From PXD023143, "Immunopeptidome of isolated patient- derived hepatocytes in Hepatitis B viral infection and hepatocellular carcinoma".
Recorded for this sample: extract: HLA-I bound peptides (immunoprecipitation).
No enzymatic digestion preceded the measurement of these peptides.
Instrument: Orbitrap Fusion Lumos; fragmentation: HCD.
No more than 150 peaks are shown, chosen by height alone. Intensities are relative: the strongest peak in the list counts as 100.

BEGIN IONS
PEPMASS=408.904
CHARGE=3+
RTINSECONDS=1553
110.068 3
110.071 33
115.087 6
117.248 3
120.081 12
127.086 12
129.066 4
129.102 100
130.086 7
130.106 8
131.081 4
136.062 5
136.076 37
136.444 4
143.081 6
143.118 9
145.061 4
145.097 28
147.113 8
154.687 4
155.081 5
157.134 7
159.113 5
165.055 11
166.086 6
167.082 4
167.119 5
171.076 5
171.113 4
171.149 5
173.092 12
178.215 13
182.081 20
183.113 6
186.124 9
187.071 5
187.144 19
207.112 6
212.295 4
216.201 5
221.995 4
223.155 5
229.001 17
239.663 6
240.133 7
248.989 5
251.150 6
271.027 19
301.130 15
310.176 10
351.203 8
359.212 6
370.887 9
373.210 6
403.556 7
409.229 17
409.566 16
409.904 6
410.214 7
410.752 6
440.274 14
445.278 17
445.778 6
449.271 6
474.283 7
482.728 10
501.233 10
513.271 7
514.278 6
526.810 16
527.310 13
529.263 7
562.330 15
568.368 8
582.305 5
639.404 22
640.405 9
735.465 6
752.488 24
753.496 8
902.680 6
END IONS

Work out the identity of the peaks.
- 147.113: y1
- 440.274: y3
- 568.368: y4
- 639.404: y5
- 752.488: y6
- 445.278: y7²⁺
- 526.810: y8²⁺
- 562.330: y9²⁺
- 173.092: b2
- 129.102: y1-H2O
- 130.086: y1-NH3
- 735.465: y6-NH3
- 155.081: b2-H2O
- 145.097: a2
- 110.071: Imm-H
- 136.076: Imm-Y
- 130.106: y1-H2O M+1
- 445.778: y7²⁺ M+1
- 527.310: y8²⁺ M+1
- 640.405: y5 M+1
- 753.496: y6 M+1

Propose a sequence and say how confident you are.
1. TAYHLAKHRK (99%)

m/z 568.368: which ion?
The annotation at m/z 568.368 is y4, which stands for the last 4 residues (KHRK), charge 1+.

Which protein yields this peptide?
Peroxisomal sarcosine oxidase (PIPOX, Q9P0Z9), residues 22 to 31.

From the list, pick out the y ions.
y1, y3, y4, y5, y6, y7, y8 and y9.